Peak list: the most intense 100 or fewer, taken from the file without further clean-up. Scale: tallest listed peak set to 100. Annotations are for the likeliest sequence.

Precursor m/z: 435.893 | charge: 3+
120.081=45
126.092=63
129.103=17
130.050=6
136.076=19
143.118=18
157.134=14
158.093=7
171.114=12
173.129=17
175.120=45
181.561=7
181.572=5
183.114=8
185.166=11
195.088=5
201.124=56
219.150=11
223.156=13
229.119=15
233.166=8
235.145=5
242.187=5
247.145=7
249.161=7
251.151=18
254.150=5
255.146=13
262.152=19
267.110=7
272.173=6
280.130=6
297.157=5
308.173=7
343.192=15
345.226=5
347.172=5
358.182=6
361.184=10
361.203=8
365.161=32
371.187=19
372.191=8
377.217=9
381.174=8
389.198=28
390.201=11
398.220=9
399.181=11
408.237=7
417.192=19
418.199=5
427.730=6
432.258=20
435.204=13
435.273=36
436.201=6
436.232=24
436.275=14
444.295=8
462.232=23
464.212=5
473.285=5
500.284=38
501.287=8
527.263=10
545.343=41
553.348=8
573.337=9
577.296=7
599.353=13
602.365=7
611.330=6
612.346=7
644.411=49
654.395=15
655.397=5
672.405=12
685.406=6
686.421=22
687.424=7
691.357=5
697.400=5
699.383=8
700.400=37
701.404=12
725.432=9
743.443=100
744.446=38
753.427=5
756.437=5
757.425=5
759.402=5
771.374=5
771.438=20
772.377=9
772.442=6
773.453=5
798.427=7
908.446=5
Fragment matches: [(175.120, "y1"), (361.184, "y3"), (462.232, "y4"), (908.446, "y7"), (398.220, "b3"), (527.263, "b4"), (158.093, "y1-NH3"), (233.166, "a2"), (120.081, "immonium F"), (126.092, "immonium K(ac)-NH3"), (143.118, "immonium K(ac)")]
Ranking:
* FLHEFK(+42.01)TADR, probability 85%
Modifications: acetylation on K6
Theoretical neutral mass: 1304.6513 Da
Bonds covered: 5 of 9
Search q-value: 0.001
Neutral mass: 1304.657 Da
Residues whose order the peaks leave open: F1-H3, F5-K6, A8-D9

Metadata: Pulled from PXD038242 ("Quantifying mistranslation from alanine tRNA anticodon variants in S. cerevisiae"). The material is from Saccharomyces cerevisiae. Sample conditions: material: cells; medium: medium lacking leucine and uracil. Enzyme: trypsin. The spectra come from Orbitrap Eclipse, and fragmentation was by HCD.